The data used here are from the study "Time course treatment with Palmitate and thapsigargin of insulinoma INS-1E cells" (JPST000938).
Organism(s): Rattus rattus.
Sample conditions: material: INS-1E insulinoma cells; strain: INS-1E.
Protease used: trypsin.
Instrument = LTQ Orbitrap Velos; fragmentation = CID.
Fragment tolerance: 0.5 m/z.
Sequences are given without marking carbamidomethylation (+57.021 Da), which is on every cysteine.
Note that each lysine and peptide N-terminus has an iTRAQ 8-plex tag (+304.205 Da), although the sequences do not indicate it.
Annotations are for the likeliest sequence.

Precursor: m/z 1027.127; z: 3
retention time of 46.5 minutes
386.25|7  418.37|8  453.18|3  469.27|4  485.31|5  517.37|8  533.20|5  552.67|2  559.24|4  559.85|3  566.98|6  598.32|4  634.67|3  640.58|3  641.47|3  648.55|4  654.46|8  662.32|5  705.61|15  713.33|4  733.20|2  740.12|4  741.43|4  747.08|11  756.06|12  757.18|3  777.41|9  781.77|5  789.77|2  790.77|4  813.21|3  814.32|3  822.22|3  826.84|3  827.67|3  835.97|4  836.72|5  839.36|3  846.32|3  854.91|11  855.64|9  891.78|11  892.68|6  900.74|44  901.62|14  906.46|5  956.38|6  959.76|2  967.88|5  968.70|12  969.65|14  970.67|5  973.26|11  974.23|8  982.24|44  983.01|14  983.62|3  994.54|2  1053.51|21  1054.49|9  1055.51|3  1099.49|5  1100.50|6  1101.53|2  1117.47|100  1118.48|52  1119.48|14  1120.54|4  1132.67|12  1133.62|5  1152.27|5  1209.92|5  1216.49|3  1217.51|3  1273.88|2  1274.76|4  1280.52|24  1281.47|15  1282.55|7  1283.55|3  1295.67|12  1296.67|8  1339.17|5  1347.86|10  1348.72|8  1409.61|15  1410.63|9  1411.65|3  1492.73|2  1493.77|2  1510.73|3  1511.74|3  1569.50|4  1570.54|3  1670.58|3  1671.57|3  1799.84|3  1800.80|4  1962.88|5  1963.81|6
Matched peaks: [(386.25, "y3"), (418.37, "b1"), (485.31, "b6++"), (517.37, "b2"), (533.20, "y4"), (559.24, "y9++"), (566.98, "b7++"), (654.46, "b3"), (662.32, "y5"), (705.61, "y11++ or b9++"), (741.43, "b4"), (747.08, "b10-H2O++"), (756.06, "b10++"), (777.41, "y6"), (891.78, "b12-H2O++ or b12-NH3++"), (900.74, "b12++"), (906.46, "y7"), (969.65, "b6"), (970.67, "b6 iso1"), (973.26, "b13-H2O++"), (982.24, "b13++"), (1099.49, "y9-H2O"), (1100.50, "y9-NH3"), (1101.53, "y9-NH3 iso1"), (1117.47, "y9"), (1118.48, "y9 iso1"), (1132.67, "b7"), (1133.62, "b7 iso1"), (1152.27, "b16++"), (1280.52, "y10"), (1281.47, "y10 iso1"), (1295.67, "b8"), (1296.67, "b8 iso1"), (1347.86, "b19++"), (1409.61, "y11"), (1410.63, "y11 iso1"), (1510.73, "b10"), (1511.74, "b10 iso1"), (1670.58, "y13"), (1799.84, "b12"), (1800.80, "b12 iso1"), (1962.88, "b13"), (1963.81, "b13 iso1")]
Proposed peptide: IVHSLDYYNTCEYPNEDEM[Oxidation]PNR (prob. 0.99)
Monoisotopic mass: 3078.3642 Da
From protein: Arsenite-resistance protein 2 (Srrt, A0A8I6AM26)
Protein positions: 617-638
Order not fixed by the main ion series: L5-D6, P14-N15, P20-R22